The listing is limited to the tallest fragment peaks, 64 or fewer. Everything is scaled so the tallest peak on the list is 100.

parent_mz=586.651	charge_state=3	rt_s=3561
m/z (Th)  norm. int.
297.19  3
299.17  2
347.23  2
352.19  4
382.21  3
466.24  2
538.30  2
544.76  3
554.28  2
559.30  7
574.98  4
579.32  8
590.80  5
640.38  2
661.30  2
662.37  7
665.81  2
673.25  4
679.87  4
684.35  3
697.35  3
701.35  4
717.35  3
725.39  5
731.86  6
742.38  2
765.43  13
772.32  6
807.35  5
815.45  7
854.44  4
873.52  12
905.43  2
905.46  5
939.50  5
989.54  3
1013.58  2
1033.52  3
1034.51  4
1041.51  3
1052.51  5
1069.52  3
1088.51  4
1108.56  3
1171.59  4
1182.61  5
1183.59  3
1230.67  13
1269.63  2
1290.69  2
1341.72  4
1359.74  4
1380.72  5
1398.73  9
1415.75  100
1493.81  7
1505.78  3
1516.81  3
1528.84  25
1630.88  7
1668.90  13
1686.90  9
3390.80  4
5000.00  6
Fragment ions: LGQ internal at 299.17, y3 at 347.23, b5-H2O at 382.21, y10^2+ at 559.30, y12^2+ at 679.87, b14-H2O^2+ at 697.35, y15^2+ at 815.45, y8 at 873.52, y11 at 1230.67, b12 at 1269.63, y12-NH3 at 1341.72, y13-NH3 at 1398.73, y13 at 1415.75, y14 at 1528.84, y16-H2O at 1668.90, y16 at 1686.90
Match: AGTLGQLEDLRDAALSK, firm, 99%
Mods: none; Chemical formula: C74H128N22O27; Matched intensity: 52%; Bond coverage: 10 of 16; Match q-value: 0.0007; Order not fixed by the main ion series: E8-D9, L10-D12, L15-K17

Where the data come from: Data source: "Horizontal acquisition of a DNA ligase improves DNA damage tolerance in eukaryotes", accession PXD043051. The sample derives from Adineta vaga. The proteins had been digested by trypsin. The instrument in this experiment was timsTOF Pro.